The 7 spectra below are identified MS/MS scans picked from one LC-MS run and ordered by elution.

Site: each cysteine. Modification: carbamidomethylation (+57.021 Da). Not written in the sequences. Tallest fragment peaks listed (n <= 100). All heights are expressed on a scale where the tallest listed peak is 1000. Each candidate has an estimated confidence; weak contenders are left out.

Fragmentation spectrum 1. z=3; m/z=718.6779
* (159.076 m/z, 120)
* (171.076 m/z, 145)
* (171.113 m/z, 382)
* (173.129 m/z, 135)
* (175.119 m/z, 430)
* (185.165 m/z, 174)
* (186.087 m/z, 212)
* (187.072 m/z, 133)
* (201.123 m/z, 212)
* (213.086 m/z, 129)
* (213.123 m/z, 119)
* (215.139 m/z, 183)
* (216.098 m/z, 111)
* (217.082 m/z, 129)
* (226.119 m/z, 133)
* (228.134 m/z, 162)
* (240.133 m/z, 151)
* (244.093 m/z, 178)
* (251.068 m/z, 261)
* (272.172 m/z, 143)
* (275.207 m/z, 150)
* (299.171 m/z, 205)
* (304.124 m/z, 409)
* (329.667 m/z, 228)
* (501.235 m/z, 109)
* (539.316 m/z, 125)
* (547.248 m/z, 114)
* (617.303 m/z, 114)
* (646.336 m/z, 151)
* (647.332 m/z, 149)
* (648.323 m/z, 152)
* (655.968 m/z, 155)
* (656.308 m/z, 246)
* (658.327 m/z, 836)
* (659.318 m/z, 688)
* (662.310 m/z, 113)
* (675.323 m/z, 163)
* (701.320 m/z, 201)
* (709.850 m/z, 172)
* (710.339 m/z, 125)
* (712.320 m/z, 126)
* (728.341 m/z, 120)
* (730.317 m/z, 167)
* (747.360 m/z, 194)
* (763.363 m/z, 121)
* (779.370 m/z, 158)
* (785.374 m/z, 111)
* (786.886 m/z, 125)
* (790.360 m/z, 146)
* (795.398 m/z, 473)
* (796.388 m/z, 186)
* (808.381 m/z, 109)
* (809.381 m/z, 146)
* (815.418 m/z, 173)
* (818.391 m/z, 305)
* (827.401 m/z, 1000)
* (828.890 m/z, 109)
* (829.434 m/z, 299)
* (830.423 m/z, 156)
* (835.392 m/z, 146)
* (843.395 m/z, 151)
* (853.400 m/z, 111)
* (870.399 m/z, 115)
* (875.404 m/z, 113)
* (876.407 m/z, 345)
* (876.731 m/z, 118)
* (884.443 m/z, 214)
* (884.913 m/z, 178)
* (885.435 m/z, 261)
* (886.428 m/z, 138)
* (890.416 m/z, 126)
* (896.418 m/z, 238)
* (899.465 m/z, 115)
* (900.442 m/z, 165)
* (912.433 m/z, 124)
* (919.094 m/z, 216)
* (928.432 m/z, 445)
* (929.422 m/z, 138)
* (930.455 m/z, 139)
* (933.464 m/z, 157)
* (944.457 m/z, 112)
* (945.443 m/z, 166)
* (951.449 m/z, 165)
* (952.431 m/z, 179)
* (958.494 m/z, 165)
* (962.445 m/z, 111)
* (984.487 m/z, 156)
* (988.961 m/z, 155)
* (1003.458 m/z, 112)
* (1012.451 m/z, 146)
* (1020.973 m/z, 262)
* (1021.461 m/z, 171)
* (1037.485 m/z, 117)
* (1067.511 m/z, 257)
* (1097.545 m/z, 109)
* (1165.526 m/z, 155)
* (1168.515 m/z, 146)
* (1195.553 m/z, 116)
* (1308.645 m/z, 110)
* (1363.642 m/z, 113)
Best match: LGQSDPTM[Oxidation]LQHDFETYKK 99%
PTMs: oxidation on M8; Bond coverage: 13 of 17; Stretches of unproven order: P6-T7, F13-E14, T15-Y16
What each peak is: 275.207 y2, 539.316 y4, 815.418 y6, 930.455 y7, 1067.511 y8, 1195.553 y9, 1308.645 y10, 728.341 y11^2+, 827.401 y13^2+, 884.913 y14^2+, 928.432 y15^2+, 1020.973 y17^2+, 171.113 b2, 299.171 b3, 501.235 b5, 912.433 y7-H2O, 795.398 y13-CH4SO^2+, 818.391 y13-H2O^2+, 876.407 y14-NH3^2+, 1012.451 y17-NH3^2+

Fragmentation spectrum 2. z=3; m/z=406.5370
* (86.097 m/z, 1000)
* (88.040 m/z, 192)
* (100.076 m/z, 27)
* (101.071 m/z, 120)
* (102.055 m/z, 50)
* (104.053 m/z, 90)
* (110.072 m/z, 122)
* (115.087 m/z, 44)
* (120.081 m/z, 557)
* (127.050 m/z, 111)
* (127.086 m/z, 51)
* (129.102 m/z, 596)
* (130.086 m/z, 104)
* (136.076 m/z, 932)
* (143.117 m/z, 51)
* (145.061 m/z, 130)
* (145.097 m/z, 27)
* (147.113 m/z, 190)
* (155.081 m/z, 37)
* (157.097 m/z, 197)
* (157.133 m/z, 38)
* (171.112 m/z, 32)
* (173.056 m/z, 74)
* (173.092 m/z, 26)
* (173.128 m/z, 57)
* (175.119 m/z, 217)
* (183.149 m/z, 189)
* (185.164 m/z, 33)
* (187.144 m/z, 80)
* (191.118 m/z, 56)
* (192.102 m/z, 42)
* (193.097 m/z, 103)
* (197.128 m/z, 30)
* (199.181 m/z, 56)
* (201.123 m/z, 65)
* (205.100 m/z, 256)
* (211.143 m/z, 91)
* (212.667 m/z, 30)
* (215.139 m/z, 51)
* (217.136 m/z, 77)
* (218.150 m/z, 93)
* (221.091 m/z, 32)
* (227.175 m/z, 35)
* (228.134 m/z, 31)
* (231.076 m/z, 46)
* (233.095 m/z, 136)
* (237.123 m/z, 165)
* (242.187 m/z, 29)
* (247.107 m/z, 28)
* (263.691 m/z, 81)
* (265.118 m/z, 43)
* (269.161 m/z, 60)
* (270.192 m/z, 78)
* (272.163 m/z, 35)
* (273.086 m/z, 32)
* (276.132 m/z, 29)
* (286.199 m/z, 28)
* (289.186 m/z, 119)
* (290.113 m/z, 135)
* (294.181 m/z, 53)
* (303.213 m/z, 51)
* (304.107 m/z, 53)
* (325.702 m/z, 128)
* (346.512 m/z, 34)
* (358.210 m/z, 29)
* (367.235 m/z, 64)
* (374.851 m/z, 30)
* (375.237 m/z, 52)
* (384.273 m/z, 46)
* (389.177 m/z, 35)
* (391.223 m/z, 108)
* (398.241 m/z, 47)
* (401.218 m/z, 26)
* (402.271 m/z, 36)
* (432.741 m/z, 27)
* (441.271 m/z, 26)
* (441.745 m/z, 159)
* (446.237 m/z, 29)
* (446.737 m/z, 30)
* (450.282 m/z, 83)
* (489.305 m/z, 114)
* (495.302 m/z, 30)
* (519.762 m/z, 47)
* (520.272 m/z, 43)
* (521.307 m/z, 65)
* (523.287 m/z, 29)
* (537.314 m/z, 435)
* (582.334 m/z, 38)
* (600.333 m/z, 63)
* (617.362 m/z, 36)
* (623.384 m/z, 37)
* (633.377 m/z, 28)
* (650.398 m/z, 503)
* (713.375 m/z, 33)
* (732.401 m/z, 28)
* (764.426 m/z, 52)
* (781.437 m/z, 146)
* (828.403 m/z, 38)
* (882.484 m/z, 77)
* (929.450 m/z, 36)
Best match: DGYTMLSFKR 99%
PTMs: none; Bond coverage: 8 of 9; Protein match: DOMON domain-containing protein (pdam_00018267, A0A3M6UH94); Position in protein: 269-278; Stretches of unproven order: D1-G2
What each peak is: 175.119 y1, 303.213 y2, 450.282 y3, 537.314 y4, 269.161 y4^2+, 650.398 y5, 325.702 y5^2+, 781.437 y6, 391.223 y6^2+, 882.484 y7, 441.745 y7^2+, 173.056 b2, 633.377 y5-NH3, 432.741 y7-H2O^2+, 88.040 a1, 145.061 a2, 173.128 LS-CO internal, 193.097 GY-CO internal, 201.123 LS internal, 205.100 TM-CO internal, 221.091 GY internal, 233.095 TM internal, 237.123 YT-CO internal, 247.107 YT-H2O internal, 265.118 YT internal, 86.097 immonium L/I, 104.053 immonium M, 120.081 immonium F, 136.076 immonium Y

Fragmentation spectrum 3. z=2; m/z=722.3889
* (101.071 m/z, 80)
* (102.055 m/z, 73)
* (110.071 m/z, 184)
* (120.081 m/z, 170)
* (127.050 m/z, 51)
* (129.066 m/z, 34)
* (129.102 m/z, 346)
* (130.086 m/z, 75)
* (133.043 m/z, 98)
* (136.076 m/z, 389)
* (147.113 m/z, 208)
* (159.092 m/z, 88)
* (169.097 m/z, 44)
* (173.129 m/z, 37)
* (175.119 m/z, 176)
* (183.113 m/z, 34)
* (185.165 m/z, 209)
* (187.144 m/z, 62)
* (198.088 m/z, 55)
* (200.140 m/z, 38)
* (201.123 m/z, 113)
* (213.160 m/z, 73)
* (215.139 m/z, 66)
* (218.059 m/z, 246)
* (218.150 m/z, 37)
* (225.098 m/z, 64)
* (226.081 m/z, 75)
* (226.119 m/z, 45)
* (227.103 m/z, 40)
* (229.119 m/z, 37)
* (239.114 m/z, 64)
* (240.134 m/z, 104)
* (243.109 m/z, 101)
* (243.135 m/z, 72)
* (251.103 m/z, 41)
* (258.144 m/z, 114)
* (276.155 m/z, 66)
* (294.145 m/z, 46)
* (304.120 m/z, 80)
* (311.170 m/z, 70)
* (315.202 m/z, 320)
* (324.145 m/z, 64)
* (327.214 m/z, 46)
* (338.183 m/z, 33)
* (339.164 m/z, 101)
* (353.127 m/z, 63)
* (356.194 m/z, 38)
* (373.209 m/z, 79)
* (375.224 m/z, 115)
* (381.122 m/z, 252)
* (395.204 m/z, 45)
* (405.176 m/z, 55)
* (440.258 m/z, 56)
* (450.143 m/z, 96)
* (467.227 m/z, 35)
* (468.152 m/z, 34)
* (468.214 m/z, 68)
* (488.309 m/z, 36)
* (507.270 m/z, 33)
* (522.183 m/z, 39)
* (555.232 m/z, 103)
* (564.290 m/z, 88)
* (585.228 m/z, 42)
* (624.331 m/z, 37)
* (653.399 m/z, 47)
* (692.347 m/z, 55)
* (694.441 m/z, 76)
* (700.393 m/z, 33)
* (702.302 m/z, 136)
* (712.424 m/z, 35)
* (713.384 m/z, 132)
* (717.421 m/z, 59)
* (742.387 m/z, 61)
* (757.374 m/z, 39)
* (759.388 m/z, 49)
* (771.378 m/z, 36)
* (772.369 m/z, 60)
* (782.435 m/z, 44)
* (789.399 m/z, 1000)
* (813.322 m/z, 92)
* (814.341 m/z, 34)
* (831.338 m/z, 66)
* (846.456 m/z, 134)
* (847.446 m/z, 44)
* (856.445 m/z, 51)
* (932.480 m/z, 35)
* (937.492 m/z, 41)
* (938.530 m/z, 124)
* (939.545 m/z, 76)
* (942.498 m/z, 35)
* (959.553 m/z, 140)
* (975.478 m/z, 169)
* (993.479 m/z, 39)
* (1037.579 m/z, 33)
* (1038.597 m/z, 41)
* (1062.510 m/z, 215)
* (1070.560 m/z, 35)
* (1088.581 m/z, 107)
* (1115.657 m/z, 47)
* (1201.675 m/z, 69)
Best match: QNLELEQTIVEK 99%
PTMs: none; Bond coverage: 9 of 11; Protein match: Uncharacterized protein (pdam_00001018, A0A3M6T619); Position in protein: 1334-1345; Stretches of unproven order: Q1-N2, Q7-T8
What each peak is: 147.113 y1, 276.155 y2, 375.224 y3, 488.309 y4, 717.421 y6, 846.456 y7, 959.553 y8, 1088.581 y9, 1201.675 y10, 243.109 b2, 356.194 b3, 129.102 y1-H2O, 130.086 y1-NH3, 258.144 y2-H2O, 700.393 y6-NH3, 1070.560 y9-H2O, 225.098 b2-H2O, 226.081 b2-NH3, 338.183 b3-H2O, 339.164 b3-NH3, 467.227 b4-H2O, 468.214 b4-NH3, 101.071 a1, 713.384 precursor-H2O^2+, 102.055 immonium E

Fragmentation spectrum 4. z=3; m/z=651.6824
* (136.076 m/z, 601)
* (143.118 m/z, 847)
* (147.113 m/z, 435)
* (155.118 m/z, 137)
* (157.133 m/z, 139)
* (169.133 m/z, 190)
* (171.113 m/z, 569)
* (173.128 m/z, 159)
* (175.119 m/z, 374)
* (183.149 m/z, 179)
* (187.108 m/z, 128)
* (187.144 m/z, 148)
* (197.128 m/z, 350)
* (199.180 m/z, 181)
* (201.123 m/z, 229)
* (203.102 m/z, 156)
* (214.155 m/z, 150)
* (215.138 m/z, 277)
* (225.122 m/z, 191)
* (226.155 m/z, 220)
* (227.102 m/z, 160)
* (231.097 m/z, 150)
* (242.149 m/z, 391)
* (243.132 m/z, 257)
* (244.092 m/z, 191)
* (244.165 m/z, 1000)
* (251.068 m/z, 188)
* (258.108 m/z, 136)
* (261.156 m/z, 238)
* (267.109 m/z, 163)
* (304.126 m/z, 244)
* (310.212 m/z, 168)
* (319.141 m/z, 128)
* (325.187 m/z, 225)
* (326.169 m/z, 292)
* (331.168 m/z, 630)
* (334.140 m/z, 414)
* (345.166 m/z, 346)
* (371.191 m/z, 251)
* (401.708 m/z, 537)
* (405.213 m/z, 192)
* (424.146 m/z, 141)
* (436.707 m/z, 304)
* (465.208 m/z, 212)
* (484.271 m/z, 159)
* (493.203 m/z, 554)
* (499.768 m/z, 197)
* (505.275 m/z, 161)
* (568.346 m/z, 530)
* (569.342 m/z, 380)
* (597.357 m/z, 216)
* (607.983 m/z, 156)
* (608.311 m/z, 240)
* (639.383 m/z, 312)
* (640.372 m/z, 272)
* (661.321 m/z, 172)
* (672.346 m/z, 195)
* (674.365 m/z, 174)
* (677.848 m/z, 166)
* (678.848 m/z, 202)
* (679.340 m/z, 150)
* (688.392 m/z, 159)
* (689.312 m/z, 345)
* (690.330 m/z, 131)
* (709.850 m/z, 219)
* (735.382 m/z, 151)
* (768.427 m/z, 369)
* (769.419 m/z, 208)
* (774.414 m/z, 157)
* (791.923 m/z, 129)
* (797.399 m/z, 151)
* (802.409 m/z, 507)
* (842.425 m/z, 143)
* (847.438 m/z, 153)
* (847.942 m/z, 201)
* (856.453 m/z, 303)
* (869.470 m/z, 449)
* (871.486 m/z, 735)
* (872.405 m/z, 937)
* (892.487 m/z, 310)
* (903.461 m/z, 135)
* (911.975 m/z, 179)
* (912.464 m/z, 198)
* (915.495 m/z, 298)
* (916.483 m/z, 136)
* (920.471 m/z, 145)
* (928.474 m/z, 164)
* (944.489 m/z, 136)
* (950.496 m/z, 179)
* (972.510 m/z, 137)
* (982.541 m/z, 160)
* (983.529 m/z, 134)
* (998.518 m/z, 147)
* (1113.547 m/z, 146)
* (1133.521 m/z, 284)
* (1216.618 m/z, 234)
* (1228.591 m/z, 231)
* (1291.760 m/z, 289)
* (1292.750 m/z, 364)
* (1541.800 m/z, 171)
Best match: IQELLKDYFDGKELNK 99%
PTMs: none; Bond coverage: 11 of 15; Stretches of unproven order: F9-D10, G11-L14
What each peak is: 147.113 y1, 261.156 y2, 688.392 y6, 950.496 y8, 1113.547 y9, 1228.591 y10, 678.848 y11^2+, 735.382 y12^2+, 791.923 y13^2+, 856.453 y14^2+, 920.471 y15^2+, 242.149 b2, 371.191 b3, 484.271 b4, 597.357 b5, 847.438 y14-H2O^2+, 847.942 y14-NH3^2+, 911.975 y15-NH3^2+, 225.122 b2-NH3, 214.155 a2, 136.076 immonium Y

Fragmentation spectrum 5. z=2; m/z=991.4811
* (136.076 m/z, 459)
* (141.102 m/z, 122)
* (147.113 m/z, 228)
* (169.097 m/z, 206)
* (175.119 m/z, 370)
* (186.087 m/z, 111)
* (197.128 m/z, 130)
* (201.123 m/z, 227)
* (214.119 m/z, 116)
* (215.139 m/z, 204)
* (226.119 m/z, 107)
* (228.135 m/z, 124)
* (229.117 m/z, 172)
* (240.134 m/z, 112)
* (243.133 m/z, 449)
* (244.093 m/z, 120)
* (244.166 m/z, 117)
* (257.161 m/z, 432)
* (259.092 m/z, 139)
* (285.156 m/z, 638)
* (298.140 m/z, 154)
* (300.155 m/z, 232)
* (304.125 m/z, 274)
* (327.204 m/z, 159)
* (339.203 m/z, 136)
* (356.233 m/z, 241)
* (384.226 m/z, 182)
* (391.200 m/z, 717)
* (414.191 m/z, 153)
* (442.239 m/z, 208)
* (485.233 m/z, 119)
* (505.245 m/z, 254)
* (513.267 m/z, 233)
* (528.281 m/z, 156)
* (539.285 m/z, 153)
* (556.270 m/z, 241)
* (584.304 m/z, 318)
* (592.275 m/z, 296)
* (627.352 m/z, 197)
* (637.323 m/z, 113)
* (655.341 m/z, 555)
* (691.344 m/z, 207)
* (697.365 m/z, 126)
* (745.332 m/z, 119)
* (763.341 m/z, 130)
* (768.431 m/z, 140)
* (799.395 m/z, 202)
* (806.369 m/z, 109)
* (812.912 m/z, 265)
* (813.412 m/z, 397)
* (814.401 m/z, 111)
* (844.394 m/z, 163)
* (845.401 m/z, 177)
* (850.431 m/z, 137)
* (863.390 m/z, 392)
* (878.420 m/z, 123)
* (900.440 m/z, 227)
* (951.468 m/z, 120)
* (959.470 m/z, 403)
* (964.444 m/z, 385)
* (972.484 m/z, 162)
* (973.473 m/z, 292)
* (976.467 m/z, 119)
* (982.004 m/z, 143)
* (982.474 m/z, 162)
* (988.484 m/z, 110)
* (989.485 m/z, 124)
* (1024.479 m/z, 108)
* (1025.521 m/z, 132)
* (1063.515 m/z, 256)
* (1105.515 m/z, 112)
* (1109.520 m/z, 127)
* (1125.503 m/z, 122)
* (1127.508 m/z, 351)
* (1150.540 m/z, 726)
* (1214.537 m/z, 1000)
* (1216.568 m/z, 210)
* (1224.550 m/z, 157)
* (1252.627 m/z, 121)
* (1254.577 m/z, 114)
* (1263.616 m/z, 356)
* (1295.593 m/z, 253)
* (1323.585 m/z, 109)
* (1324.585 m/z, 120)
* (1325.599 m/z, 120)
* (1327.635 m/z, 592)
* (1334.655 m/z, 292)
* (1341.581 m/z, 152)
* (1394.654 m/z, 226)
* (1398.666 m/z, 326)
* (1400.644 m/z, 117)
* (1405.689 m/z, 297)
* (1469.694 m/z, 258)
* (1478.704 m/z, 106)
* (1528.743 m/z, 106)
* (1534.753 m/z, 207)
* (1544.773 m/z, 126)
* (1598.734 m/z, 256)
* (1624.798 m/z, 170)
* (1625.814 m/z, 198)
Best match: AGGVVEAAISYTGDVSNPM[Oxidation]K 99%
PTMs: oxidation on M19; Bond coverage: 16 of 19; Stretches of unproven order: A1-G3, P18-M19
What each peak is: 147.113 y1, 391.200 y3, 505.245 y4, 592.275 y5, 691.344 y6, 806.369 y7, 863.390 y8, 964.444 y9, 1127.508 y10, 1214.537 y11, 1327.635 y12, 1398.666 y13, 1469.694 y14, 1598.734 y15, 186.087 b3, 285.156 b4, 384.226 b5, 513.267 b6, 584.304 b7, 655.341 b8, 768.431 b9, 327.204 y3-CH4SO, 528.281 y5-CH4SO, 799.395 y8-CH4SO, 900.440 y9-CH4SO, 1150.540 y11-CH4SO, 1263.616 y12-CH4SO, 1334.655 y13-CH4SO, 1405.689 y14-CH4SO, 637.323 b8-H2O, 257.161 a4, 982.474 precursor-H2O^2+, 214.119 GGV internal, 300.155 VEA internal, 136.076 immonium Y

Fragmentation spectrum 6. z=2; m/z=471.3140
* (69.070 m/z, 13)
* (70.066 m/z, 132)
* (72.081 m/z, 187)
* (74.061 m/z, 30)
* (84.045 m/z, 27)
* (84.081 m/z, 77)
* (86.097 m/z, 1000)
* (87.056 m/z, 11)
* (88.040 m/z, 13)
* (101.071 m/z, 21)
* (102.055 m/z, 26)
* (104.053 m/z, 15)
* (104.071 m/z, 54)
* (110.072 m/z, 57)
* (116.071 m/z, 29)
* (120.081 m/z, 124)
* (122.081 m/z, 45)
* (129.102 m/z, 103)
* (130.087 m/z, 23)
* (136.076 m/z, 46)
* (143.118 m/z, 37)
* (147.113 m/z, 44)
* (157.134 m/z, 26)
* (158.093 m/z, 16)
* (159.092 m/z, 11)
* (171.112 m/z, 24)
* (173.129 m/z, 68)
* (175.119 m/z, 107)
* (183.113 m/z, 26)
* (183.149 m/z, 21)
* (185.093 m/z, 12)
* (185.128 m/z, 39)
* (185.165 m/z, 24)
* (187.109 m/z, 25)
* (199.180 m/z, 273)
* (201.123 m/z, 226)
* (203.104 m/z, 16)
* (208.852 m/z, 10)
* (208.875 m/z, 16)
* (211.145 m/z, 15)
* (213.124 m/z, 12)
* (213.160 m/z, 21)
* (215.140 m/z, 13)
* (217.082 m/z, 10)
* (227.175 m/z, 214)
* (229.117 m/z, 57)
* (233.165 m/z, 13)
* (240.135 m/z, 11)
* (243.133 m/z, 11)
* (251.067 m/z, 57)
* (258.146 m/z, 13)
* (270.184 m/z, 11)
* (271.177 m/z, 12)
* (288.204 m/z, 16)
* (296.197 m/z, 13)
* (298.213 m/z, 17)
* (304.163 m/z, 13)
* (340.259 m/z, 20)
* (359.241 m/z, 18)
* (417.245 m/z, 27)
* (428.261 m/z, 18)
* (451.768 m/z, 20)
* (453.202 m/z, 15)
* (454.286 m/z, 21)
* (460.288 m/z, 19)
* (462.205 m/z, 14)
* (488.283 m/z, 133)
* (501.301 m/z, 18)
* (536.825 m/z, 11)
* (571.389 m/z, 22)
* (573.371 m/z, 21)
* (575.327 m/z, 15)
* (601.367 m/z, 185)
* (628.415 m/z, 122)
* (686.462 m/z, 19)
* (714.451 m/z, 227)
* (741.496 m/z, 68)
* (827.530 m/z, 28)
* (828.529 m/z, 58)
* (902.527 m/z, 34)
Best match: LSLGVLAIR 90%
PTMs: none; Bond coverage: 7 of 8; Stretches of unproven order: V5-L6
What each peak is: 175.119 y1, 288.204 y2, 359.241 y3, 571.389 y5, 628.415 y6, 741.496 y7, 828.529 y8, 201.123 b2, 158.093 y1-NH3, 271.177 y2-NH3, 183.113 b2-H2O, 296.197 b3-H2O, 173.129 a2, 143.118 LG-CO internal, 157.134 LA-CO internal, 171.112 LG internal, 185.128 LA internal, 185.165 VL-CO internal, 213.160 VL internal, 240.135 SLG-H2O internal, 258.146 SLG internal, 270.184 LGV internal, 298.213 LAI internal, 72.081 immonium V, 86.097 immonium L/I
Likely also present: LLILALER/2 at m/z 470.81, with 227.175 b2, 304.163 y2, 340.259 b3, 417.245 y3, 488.283 y4, 601.367 y5, 714.451 y6, 827.530 y7

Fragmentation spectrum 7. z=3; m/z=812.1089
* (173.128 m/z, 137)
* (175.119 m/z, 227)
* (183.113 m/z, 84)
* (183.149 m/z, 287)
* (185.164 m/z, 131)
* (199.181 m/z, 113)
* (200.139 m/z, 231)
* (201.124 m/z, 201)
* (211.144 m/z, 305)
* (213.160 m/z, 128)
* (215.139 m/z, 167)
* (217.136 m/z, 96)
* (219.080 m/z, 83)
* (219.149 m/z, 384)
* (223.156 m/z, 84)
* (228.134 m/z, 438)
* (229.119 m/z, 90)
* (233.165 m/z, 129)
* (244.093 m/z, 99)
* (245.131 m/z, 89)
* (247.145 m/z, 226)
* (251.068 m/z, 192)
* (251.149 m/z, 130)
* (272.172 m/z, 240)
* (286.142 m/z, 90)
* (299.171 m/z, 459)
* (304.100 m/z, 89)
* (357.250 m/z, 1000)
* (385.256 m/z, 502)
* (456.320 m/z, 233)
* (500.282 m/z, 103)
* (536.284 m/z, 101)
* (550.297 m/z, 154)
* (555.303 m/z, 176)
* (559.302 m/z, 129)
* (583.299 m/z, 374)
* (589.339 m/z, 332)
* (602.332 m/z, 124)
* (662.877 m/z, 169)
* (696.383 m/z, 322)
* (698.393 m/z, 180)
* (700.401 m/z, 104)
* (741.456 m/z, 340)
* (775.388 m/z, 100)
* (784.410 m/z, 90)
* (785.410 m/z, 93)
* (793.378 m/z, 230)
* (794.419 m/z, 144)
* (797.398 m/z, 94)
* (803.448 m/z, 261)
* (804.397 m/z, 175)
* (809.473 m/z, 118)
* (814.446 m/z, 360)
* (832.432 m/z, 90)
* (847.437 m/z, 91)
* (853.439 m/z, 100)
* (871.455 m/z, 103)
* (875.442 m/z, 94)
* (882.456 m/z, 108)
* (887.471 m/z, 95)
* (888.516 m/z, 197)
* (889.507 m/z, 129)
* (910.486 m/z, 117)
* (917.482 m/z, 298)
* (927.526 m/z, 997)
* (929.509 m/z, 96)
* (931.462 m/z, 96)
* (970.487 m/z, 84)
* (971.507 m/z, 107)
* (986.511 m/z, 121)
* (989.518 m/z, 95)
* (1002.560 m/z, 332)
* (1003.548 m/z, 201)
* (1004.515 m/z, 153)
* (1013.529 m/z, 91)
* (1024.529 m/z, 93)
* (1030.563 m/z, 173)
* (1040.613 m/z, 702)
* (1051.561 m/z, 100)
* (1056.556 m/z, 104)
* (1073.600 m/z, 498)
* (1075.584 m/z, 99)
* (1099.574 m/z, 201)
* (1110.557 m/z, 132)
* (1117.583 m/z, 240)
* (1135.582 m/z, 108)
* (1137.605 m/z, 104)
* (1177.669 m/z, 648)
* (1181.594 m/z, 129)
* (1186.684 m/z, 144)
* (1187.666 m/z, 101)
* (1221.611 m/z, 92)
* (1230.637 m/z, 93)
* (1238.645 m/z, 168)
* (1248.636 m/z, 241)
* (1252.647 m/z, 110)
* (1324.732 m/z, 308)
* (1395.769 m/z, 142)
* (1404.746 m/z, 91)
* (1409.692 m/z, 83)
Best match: FVADKDQLLSMIANFGEVVPIK 99%
PTMs: none; Bond coverage: 12 of 21; Protein match: CUE domain-containing protein (PMEA_00015733, A0AAU9X238); Position in protein: 342-363; Stretches of unproven order: F1-V2, A3-Q7, G16-V18, P20-K22
What each peak is: 357.250 y3, 456.320 y4, 741.456 y7, 888.516 y8, 1002.560 y9, 1073.600 y10, 1186.684 y11, 1404.746 y13, 247.145 b2, 804.397 b7, 917.482 b8, 1030.563 b9, 1117.583 b10, 559.302 b10^2+, 1248.636 b11, 847.437 b15^2+, 1056.556 y10-NH3, 1013.529 b9-NH3, 1099.574 b10-H2O, 550.297 b10-H2O^2+, 1230.637 b11-H2O, 931.462 b17-H2O^2+, 1135.582 b21-H2O^2+, 219.149 a2, 286.142 VAD internal, 299.171 IAN internal

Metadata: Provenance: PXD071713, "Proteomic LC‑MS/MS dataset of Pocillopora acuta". Organism of origin: Pocillopora acuta. The sample: material: whole larvae (pool of 10); time: stage 4 settler. The proteins were cleaved with trypsin. Instrument: Q Exactive HF, HCD.